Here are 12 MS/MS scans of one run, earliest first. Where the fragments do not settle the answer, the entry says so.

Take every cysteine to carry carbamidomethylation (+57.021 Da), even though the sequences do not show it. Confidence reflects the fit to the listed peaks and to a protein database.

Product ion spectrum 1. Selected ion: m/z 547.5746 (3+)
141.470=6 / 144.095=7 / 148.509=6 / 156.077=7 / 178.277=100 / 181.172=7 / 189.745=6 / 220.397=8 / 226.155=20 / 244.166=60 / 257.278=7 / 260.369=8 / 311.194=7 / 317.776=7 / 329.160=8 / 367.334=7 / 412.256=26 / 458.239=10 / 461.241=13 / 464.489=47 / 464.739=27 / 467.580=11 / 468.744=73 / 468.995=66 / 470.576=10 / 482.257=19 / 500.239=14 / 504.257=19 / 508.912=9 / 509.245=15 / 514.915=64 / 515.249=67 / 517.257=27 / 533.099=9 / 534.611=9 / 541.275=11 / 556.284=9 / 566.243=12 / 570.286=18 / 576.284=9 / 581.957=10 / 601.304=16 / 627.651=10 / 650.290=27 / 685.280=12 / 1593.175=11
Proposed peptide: none found
Neutral mass: 1639.702 Da

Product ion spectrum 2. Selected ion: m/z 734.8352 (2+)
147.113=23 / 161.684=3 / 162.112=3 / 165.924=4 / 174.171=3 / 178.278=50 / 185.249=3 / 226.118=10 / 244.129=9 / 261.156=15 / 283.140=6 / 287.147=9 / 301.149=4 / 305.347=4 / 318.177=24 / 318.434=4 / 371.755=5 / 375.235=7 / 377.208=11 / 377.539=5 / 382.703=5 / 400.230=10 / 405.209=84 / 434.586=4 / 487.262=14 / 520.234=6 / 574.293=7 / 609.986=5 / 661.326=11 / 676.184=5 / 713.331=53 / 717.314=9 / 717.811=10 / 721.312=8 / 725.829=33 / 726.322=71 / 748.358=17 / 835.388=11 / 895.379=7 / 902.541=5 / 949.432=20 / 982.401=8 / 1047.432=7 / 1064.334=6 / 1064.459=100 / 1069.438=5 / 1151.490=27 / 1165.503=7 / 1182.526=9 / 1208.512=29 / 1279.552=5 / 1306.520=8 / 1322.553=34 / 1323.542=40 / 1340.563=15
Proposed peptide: unknown
Neutral mass: 1467.656 Da

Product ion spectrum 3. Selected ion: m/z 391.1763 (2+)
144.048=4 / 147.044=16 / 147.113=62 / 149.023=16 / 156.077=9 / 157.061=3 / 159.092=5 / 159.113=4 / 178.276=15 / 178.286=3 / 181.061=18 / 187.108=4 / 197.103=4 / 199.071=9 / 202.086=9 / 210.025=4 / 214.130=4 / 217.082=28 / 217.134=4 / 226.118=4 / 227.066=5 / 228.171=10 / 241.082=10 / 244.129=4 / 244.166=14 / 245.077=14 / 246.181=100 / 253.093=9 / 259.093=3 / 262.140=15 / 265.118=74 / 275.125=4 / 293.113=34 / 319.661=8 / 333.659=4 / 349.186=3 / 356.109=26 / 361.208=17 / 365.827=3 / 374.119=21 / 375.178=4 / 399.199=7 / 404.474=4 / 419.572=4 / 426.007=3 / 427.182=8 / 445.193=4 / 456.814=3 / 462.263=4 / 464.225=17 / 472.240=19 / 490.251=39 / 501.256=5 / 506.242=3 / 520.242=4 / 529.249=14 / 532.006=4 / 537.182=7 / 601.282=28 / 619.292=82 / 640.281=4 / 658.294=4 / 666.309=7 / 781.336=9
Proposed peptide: unknown
Neutral mass: 780.338 Da

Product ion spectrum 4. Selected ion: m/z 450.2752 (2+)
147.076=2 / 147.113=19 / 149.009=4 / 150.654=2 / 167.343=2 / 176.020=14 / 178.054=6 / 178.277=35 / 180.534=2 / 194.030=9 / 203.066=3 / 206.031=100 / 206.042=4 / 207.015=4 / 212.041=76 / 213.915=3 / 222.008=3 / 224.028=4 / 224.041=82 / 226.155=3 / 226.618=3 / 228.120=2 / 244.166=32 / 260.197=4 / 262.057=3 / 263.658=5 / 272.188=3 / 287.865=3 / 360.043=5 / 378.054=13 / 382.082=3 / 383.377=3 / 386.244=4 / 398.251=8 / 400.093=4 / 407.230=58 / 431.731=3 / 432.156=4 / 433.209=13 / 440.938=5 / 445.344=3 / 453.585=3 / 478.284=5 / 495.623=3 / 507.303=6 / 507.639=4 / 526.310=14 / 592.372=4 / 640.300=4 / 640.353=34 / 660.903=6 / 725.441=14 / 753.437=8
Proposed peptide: not identified
Neutral mass: 898.536 Da

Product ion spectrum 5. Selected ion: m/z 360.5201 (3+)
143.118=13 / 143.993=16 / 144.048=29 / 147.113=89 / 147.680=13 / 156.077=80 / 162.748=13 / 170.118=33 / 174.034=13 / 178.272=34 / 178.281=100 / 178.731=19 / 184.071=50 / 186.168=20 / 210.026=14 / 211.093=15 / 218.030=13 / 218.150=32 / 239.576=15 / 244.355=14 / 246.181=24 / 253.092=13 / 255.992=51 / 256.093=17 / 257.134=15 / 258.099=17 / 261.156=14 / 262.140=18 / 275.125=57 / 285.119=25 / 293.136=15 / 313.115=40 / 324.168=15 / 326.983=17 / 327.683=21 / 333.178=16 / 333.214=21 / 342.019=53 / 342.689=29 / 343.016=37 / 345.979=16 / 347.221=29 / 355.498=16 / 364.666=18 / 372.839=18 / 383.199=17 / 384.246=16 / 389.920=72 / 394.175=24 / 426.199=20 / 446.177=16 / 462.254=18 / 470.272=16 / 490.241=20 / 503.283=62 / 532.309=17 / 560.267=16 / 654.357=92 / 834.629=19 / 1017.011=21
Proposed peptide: no reliable match
Neutral mass: 1078.538 Da

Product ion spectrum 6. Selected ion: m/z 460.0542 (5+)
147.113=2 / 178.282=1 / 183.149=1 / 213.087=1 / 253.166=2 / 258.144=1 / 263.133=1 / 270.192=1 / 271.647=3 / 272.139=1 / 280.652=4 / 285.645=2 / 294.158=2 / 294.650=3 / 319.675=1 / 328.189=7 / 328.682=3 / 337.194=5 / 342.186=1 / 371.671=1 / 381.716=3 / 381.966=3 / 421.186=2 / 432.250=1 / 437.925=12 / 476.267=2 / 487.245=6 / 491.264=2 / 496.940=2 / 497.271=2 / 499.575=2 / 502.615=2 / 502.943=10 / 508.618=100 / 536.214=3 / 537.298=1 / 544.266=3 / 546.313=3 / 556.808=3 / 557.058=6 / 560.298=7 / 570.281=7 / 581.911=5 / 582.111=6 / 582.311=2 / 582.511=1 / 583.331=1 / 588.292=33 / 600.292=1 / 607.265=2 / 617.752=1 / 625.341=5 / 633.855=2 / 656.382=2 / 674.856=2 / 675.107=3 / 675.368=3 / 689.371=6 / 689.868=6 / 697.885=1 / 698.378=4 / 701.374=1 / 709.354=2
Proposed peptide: none found
Neutral mass: 2295.235 Da

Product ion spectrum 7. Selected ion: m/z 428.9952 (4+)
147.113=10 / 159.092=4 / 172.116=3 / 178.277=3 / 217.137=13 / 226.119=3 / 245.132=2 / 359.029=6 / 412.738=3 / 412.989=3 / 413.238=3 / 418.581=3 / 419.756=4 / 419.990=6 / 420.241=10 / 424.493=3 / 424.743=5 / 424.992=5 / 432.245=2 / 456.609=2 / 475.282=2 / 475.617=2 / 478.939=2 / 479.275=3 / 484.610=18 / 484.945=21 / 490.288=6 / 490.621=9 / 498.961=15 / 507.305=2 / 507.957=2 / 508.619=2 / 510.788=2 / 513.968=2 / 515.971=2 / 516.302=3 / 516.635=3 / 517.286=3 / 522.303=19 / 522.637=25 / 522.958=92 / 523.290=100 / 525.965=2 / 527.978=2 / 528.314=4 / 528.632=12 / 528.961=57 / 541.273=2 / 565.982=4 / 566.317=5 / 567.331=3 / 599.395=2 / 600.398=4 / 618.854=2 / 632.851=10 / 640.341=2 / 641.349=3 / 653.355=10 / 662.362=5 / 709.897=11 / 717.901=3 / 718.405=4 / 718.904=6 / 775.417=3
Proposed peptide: not identified
Neutral mass: 1711.952 Da

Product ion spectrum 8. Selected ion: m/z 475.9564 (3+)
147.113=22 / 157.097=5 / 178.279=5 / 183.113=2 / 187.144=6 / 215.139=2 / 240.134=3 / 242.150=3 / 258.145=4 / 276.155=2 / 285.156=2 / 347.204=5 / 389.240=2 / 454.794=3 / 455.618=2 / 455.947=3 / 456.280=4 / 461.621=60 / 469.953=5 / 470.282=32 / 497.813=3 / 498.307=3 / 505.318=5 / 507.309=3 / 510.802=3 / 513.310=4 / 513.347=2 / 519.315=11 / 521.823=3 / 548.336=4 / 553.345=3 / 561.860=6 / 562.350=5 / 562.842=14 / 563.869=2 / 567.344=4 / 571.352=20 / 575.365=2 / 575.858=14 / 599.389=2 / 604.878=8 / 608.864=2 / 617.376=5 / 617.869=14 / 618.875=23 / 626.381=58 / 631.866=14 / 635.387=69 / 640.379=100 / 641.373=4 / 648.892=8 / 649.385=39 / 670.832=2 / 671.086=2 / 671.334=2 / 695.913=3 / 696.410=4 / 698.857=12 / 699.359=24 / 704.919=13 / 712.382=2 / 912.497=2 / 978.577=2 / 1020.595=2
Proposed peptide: unknown
Neutral mass: 1424.847 Da

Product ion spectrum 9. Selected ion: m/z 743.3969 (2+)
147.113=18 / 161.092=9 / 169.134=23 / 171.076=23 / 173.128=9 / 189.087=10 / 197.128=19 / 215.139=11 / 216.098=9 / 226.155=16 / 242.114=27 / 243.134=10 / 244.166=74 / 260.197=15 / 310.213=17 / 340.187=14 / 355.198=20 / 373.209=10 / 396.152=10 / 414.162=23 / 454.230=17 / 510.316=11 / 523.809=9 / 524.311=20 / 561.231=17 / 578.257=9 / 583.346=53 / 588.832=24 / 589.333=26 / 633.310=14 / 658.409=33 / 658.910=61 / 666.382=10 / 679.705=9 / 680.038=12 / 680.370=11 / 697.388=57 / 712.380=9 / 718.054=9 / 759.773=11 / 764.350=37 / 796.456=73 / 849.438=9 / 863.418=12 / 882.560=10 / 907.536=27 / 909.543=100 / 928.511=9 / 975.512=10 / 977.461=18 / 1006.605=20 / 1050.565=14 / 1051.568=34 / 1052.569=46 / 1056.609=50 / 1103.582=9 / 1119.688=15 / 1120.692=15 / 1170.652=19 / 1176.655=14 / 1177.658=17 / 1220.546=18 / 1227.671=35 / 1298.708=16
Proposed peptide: none found
Neutral mass: 1484.779 Da
Part of the spectrum fits: STAGNFLVNPLEPK (2+), giving y1 147.113, b2 189.087, y2 244.166, y3 373.209, b6 578.257, y5 583.346, y6 697.388, y7 796.456, y8 909.543, y9 1056.609, y10 1170.652, y11 1227.671, y12 1298.708

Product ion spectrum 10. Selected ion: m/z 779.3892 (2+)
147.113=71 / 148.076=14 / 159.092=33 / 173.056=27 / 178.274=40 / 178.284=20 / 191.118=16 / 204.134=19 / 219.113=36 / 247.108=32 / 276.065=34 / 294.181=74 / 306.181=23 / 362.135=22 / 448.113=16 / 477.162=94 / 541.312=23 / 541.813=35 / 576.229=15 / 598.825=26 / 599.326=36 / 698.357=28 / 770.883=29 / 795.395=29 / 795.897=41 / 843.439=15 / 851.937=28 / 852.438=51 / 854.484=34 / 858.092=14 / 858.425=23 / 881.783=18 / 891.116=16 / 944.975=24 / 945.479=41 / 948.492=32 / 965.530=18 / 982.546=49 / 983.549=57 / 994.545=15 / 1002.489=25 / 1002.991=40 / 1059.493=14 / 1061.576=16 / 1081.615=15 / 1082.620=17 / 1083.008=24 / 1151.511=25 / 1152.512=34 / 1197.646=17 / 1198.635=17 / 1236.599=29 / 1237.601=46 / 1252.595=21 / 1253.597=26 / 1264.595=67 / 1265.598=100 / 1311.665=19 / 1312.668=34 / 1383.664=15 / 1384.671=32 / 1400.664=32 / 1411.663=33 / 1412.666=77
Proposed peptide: unassigned
Neutral mass: 1556.764 Da

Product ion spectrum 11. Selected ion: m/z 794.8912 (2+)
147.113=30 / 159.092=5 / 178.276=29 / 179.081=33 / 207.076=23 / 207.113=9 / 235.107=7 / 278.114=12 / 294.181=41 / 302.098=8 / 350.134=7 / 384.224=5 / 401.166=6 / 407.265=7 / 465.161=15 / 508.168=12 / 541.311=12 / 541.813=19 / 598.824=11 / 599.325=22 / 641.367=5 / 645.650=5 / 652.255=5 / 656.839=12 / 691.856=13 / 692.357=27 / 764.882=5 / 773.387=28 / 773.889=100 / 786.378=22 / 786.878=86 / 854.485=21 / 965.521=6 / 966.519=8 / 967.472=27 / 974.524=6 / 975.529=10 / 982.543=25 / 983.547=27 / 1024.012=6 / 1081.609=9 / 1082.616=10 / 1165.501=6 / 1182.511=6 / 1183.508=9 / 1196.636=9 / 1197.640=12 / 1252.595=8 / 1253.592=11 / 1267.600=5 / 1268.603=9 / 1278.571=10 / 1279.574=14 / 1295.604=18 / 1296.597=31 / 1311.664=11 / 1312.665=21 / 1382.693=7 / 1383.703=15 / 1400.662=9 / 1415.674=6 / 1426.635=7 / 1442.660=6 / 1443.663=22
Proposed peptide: unknown
Neutral mass: 1587.768 Da

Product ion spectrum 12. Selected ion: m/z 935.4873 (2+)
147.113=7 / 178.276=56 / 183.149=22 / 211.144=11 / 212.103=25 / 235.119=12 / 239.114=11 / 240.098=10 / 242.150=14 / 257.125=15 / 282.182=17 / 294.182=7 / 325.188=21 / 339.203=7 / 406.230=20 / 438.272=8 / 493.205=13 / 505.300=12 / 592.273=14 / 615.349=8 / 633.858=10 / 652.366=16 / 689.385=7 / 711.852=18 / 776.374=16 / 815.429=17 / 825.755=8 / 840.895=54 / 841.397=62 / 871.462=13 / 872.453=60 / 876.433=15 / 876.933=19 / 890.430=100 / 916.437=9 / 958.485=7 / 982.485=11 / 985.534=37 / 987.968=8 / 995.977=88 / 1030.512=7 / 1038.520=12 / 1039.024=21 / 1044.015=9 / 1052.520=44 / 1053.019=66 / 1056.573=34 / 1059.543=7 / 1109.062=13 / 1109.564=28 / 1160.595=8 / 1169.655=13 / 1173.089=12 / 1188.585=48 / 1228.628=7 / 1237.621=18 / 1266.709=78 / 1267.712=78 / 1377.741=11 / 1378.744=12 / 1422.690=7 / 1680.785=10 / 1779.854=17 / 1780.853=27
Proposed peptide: unidentified
Neutral mass: 1868.960 Da
Part of the spectrum fits: GQSTDRLLSTEPHEEVPNILQQPLALGYFVSTAK (4+), giving y1 147.113, y4 406.230, y5 505.300, y6 652.366, y7 815.429, b8 871.462, y8 872.453, y9 985.534, y10 1056.573, b10 1059.543, y11 1169.655, b11 1188.585, y12 1266.709, b13 1422.690, b15 1680.785, b16 1779.854

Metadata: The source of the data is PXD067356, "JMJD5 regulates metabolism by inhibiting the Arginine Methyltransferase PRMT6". Species in the dataset: Homo sapiens and Mus musculus. The study asks how the dioxygenase JMJD5 acts on its targets and identifies arginine hydroxylation of ISY1, which then inhibits PRMT6. These runs analyse ISY1 in the presence of wild-type or catalytically dead JMJD5, in triplicate, presumably to detect the JMJD5-dependent hydroxylation. Recorded for this sample: genotype: JMJD5 wild type. The peptides result from digestion with trypsin. Setup: Orbitrap Fusion Lumos, HCD.